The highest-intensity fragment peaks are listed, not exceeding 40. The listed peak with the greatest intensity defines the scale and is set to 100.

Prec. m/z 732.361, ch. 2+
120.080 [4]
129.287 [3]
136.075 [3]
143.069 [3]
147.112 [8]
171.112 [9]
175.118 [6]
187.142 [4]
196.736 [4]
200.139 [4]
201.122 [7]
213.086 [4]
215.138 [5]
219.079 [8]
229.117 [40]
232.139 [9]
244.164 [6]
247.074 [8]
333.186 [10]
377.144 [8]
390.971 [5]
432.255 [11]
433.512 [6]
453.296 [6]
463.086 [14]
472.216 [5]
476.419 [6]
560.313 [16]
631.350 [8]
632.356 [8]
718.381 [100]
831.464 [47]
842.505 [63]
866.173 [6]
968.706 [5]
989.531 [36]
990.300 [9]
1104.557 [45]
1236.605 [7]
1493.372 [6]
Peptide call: IDMDGTLSAQVTGR - firm, 99%
Measured neutral mass: 1462.707 Da
Residues whose order the peaks leave open: I1-D2, G5-T6
What each peak is: 175.118 = y1; 232.139 = y2; 333.186 = y3; 432.255 = y4; 560.313 = y5; 631.350 = y6; 718.381 = y7; 831.464 = y8; 989.531 = y10; 1104.557 = y11; 229.117 = b2; 201.122 = a2; 187.142 = TL-CO internal; 215.138 = TL internal; 219.079 = DM-CO internal; 247.074 = DM internal

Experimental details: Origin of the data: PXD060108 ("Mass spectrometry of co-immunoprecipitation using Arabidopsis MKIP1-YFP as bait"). The material is from Arabidopsis thaliana. Soluble leaf proteins immunoprecipitated with anti-YFP µMACS beads; TCA precipitation, microwave trypsin digestion, optional Phoenix cleanup; nanoAcquity C18 90-min gradient, Q Exactive DDA top12 HCD; MaxQuant. The sample was digested using trypsin. Run on Q Exactive. Multiply charged fragments may be listed at their singly charged m/z, since the data were charge-deconvoluted.